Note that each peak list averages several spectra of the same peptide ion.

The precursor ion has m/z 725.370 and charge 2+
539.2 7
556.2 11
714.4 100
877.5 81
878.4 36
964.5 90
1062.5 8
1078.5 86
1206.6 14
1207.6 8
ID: GGEQNSYLAELLR, probability 0.90
Monoisotopic mass: 1448.7260 Da
Matched intensity: 97%
Bonds covered: 5 of 12
Order not fixed by the main ion series: G1-E3, L8-R13
Peak labels: 714.4 [y6]; 877.5 [y7]; 964.5 [y8]; 1078.5 [y9]; 1206.6 [y10]; 556.2 [b6-17]; 878.4 [y7 isotope]; 1207.6 [y10 isotope]

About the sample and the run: Source species: Zea mays. The fragmentation method was HCD. Fragment tolerance: 0.5 m/z.